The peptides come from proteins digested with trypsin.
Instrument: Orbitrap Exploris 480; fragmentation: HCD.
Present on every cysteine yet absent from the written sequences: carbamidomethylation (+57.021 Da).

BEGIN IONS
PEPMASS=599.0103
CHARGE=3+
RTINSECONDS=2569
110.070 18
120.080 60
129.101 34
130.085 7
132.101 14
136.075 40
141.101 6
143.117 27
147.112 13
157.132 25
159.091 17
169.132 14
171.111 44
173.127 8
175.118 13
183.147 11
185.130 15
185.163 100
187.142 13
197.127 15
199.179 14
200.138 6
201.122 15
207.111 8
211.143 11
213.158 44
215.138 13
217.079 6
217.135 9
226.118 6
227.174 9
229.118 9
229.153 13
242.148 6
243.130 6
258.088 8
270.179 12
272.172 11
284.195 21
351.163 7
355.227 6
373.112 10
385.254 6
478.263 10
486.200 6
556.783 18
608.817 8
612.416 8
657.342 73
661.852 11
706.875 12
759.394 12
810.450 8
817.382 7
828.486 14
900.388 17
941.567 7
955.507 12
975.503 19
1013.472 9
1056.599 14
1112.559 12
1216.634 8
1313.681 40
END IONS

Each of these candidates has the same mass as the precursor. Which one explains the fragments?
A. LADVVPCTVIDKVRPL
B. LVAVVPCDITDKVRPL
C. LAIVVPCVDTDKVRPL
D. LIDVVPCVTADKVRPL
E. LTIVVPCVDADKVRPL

Candidate B. Looking at matched b and y ions, we get 6 for A, 14 for B, 6 for C, 5 for D and 5 for E.

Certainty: secure
Peak annotations: y1 +L at 132.101, y2 +P at 229.153, y3 +R at 385.254, y5 +KV at 612.416, y7 +TD at 828.486, y8 +I at 941.567, y9 +D at 1056.599, y10 +C at 1216.634, y10++ at 608.817, y11 +P at 1313.681, y11++ at 657.342, y12++ +V at 706.875, b2 +LV at 213.158, b3 +A at 284.195, y2-H2O at 211.143, a2 at 185.163, int. VAV at 270.179, int. PCD at 373.112, int. PCDI at 486.200